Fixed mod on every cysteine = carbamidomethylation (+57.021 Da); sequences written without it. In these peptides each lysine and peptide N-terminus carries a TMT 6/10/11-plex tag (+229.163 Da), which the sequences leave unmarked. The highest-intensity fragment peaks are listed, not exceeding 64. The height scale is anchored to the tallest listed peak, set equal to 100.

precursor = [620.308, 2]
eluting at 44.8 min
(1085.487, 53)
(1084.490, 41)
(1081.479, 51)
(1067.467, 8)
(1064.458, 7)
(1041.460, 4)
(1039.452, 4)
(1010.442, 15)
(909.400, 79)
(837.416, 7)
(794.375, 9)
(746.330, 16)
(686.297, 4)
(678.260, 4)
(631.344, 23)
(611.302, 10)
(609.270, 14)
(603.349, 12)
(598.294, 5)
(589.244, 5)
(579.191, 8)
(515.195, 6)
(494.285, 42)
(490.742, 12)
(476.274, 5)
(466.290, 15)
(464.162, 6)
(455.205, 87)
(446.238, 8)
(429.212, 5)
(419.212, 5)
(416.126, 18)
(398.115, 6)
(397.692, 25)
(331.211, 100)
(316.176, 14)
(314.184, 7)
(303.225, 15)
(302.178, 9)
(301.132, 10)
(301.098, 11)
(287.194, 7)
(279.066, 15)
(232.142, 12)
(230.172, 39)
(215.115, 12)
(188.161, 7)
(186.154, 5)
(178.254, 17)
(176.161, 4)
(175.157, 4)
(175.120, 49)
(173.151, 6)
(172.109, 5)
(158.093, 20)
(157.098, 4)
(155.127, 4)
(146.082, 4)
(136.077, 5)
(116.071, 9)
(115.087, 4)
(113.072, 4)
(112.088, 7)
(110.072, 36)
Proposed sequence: TYHM[Dioxidation]DVGR
Posterior probability: 90%
Mods: dioxidation on M4 | Monoisotopic mass: 1238.5917 Da | Matched intensity: 69% | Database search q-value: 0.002 | Source protein: 4Fe-4S ferredoxin iron-sulfur binding domain protein (Dhaf_3746, B8FRK2) | Protein's organism: Desulfitobacterium hafniense
Explained peaks:
- 110.072: H immonium
- 112.088: R-NH3 immonium
- 136.077: Y immonium
- 157.098: VG internal
- 158.093: y1-NH3
- 175.120: y1
- 215.115: y2-NH3
- 230.172: tag ion
- 232.142: y2
- 279.066: M[Dioxidation]D internal
- 301.098: HM[Dioxidation] internal
- 301.132: YH internal
- 303.225: a1
- 314.184: y3-NH3
- 331.211: y3
- 397.692: b4^2+
- 416.126: HM[Dioxidation]D internal
- 429.212: y4-NH3
- 446.238: y4
- 455.205: b5^2+
- 464.162: YHM[Dioxidation] internal
- 466.290: a2
- 476.274: b2-H2O
- 494.285: b2
- 515.195: HM[Dioxidation]DV internal
- 579.191: YHM[Dioxidation]D internal
- 603.349: a3
- 609.270: y5
- 611.302: precursor-H2O^2+
- 631.344: b3
- 746.330: y6
- 794.375: b4
- 909.400: b5

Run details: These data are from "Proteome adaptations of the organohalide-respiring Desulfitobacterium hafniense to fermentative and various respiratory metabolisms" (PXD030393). The sample analysed here came from Desulfitobacterium hafniense DCB-2. The sample: strain: DCB-2; material: cells; extract: OFF-Gel peptide fraction; fraction: 09. Protein digestion was performed with trypsin. Instrument used: Orbitrap Fusion Lumos. Fragmentation used: HCD.